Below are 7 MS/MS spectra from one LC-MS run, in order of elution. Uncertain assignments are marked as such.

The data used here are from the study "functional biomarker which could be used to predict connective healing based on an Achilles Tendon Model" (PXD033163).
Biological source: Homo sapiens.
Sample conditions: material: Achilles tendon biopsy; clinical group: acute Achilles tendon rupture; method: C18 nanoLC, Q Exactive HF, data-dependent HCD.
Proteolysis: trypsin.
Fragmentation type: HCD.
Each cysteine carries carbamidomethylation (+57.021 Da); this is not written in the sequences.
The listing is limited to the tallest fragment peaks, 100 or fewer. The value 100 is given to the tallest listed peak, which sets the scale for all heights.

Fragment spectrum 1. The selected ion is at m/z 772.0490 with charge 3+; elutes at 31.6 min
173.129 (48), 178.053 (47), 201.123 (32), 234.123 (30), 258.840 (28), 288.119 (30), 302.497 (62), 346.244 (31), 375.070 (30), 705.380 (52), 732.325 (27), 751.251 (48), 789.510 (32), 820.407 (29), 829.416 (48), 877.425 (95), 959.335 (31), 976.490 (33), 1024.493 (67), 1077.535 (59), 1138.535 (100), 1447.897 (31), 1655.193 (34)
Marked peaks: 346.24 is y3, 705.38 is y6, 820.41 is y7, 877.43 is y8, 1024.49 is y9, 1138.54 is y10, 829.42 is b7, 976.49 is b8, 1077.54 is b9, 173.13 is int. TV-CO, 201.12 is int. TV, 288.12 is int. SEA
Possible peptides: {"KLYHSEAFTVNFGDTEEAKK": "good, 90%"}
PTMs: none; Theoretical neutral mass: 2313.1277 Da; Species: Homo sapiens

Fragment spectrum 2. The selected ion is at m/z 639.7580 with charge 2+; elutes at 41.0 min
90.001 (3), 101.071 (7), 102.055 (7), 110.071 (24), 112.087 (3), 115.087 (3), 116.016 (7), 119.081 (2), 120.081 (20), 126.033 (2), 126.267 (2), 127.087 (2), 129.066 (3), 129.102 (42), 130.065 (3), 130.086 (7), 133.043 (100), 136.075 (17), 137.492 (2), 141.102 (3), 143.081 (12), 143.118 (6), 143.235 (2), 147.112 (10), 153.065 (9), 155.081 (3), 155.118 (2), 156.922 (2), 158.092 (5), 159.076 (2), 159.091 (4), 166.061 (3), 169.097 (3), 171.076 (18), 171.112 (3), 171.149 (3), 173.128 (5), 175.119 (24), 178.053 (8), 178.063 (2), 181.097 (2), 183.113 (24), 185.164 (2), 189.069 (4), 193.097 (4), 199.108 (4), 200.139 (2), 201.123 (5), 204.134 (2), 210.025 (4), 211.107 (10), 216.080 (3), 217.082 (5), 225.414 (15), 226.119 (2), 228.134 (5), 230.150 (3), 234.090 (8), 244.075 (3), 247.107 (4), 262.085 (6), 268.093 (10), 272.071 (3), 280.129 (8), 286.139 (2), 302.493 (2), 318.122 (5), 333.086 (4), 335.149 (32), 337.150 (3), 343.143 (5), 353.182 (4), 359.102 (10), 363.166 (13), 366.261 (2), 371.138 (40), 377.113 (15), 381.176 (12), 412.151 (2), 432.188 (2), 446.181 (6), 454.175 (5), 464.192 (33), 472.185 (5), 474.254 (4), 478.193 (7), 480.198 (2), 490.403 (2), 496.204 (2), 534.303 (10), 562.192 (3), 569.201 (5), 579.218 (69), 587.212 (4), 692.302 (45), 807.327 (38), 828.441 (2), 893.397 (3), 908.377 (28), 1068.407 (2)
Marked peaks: 175.12 is y1, 335.15 is y2, 464.19 is y3, 579.22 is y4, 692.30 is y5, 807.33 is y6, 908.38 is y7, 1068.41 is y8, 211.11 is b2, 371.14 is b3, 472.19 is b4, 587.21 is b5, 158.09 is y1-NH3, 318.12 is y2-NH3, 446.18 is y3-H2O, 562.19 is y4-NH3, 193.10 is b2-H2O, 454.18 is b4-H2O, 569.20 is b5-H2O, 183.11 is a2, 343.14 is a3, 217.08 is int. TD, 234.09 is int. CT-CO, 244.08 is int. CT-H2O, 262.09 is int. CT, 359.10 is int. CTD-H2O, 377.11 is int. CTD, 101.07 is Imm-Q, 102.06 is Imm-E, 112.09 is Imm-R-NH3, 133.04 is Imm-C(cam)
Possible peptides: {"(pyro)-QVCTDIDECR": "firm, 99%"}
PTMs: cyclisation to pyroglutamate on the N-terminus; Theoretical neutral mass: 1277.5016 Da; Species: Homo sapiens

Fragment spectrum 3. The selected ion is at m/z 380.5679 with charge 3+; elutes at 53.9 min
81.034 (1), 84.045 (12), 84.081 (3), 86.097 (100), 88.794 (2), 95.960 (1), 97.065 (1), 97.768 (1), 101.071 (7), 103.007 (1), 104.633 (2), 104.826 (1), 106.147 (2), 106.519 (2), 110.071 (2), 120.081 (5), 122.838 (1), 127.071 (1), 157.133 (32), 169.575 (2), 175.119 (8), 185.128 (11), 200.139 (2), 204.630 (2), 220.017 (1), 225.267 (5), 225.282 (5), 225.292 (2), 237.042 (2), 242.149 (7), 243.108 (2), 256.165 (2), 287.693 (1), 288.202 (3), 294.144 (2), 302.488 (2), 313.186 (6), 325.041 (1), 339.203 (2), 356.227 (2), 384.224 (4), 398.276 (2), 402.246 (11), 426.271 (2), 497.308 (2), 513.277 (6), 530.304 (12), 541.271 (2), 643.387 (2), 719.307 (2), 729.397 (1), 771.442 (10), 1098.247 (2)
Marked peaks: 175.12 is y1, 288.20 is y2, 402.25 is y3, 530.30 is y4, 643.39 is y5, 771.44 is y7, 185.13 is b2, 256.17 is b3, 426.27 is b5, 497.31 is b6, 513.28 is y4-NH3, 157.13 is a2, 398.28 is a5, 242.15 is int. LQ, 243.11 is int. QN, 313.19 is int. ALQ, 84.05 is Imm-Q-NH3, 86.10 is Imm-L/I, 101.07 is Imm-Q
Possible peptides: {"ALALGALQNIR": "firm, 99%"}
PTMs: none; Theoretical neutral mass: 1138.6822 Da; Species: Homo sapiens

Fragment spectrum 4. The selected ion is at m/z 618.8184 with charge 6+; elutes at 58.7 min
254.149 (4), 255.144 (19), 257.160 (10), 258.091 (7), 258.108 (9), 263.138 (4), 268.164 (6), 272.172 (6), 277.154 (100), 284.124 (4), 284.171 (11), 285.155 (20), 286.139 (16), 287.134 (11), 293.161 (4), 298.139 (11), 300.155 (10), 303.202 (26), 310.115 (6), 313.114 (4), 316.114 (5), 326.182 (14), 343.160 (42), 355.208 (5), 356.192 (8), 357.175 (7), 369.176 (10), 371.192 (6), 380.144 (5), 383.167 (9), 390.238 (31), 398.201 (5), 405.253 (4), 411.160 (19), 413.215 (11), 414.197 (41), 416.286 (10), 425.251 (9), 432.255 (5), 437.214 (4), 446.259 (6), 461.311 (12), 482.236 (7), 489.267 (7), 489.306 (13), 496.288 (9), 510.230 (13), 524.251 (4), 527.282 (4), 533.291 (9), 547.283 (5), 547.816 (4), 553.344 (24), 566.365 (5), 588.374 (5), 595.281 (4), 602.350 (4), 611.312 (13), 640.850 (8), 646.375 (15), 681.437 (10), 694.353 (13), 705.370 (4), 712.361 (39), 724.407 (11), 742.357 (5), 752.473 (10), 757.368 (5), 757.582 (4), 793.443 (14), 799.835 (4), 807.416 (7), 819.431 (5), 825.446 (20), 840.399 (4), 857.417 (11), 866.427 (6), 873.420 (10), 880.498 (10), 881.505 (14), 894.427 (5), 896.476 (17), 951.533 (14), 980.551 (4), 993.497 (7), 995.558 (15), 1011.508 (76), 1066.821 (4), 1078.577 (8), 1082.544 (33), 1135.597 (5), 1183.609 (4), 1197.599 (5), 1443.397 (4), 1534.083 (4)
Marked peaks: 303.20 is y3, 416.29 is y4, 553.34 is y5, 681.44 is y6, 752.47 is y7, 995.56 is y9, 547.82 is y10^2+, 640.85 is y12^2+, 705.37 is y13^2+, 527.28 is y15^3+, 277.15 is b2, 390.24 is b3, 489.31 is b4, 588.37 is b5, 432.26 is y8-H2O^2+, 461.31 is a4, 285.16 is int. AVN, 286.14 is int. DAV, 300.16 is int. LEG, 310.12 is int. DGH, 316.11 is int. EDA, 343.16 is int. VNE, 357.18 is int. GGLE, 411.16 is int. TDGH, 414.20 is int. AVNE
Possible peptides: {"YLIVVTDGHPLEGYKEPCGGLEDAVNEAKHLGVK": "good, 90%"}
PTMs: only the fixed ones; Theoretical neutral mass: 3706.8665 Da; Species: Homo sapiens

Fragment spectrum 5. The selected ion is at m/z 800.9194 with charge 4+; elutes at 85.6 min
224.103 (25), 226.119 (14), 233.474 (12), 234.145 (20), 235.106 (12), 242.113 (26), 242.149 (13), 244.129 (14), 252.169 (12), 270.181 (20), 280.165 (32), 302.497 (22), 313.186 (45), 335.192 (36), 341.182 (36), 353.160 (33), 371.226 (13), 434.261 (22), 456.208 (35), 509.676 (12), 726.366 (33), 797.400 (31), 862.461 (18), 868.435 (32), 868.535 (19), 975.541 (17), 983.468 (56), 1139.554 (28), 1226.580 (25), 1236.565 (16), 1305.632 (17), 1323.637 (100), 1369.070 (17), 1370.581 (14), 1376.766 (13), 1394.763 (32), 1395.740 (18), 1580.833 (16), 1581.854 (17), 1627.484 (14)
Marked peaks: 234.15 is y2, 335.19 is y3, 434.26 is y4, 726.37 is y6, 797.40 is y7, 868.44 is y8, 983.47 is y9, 1139.55 is y11, 1226.58 is y12, 1323.64 is y13, 371.23 is b3, 1394.76 is b12, 1580.83 is b13, 1305.63 is y13-H2O, 1376.77 is b12-H2O, 224.10 is int. PSG-H2O, 226.12 is int. SGV-H2O, 235.11 is int. SF, 242.11 is int. PSG, 244.13 is int. SGV, 341.18 is int. PSGV, 456.21 is int. PSGVD
Possible peptides: {"KLEPELHLISSFWPSLPSGVDAAYEVTSK": "good, 90%"}
PTMs: none; Theoretical neutral mass: 3199.6441 Da; Species: Homo sapiens

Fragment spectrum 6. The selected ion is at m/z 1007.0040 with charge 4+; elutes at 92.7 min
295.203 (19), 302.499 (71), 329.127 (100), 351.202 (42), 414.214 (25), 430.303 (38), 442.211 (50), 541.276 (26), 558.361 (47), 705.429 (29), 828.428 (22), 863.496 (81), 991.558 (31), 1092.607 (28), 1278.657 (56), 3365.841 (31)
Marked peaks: 430.30 is y4, 558.36 is y6, 705.43 is y7, 863.50 is y9, 991.56 is y10, 1092.61 is y11, 1278.66 is y13, 541.28 is b5, 329.13 is int. PAC, 442.21 is int. IPAC
Possible peptides: {"VIPACLPSPNYVVADRTECFITGWGETQGTFGAGLLK": "tentative, 60%"}

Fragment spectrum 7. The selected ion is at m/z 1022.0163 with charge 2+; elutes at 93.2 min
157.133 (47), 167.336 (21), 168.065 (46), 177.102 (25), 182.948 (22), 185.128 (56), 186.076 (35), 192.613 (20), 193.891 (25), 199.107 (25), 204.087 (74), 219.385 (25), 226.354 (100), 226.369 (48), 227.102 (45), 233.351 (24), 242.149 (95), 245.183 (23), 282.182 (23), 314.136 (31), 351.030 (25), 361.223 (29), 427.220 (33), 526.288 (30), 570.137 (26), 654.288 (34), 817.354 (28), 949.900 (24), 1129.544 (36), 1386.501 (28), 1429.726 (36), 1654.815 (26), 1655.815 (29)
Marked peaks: 654.29 is y5, 817.35 is y6, 1129.54 is y9, 1654.82 is y14, 185.13 is b2, 242.15 is b3, 157.13 is a2, 314.14 is int. PES, 427.22 is int. PESL, 526.29 is int. PESLV, 1655.82 is y14 iso1
Possible peptides: {"ALGFPESLVIQAYFACEK": "good, 90%"}
PTMs: only the fixed ones; Theoretical neutral mass: 2042.0183 Da; Species: Homo sapiens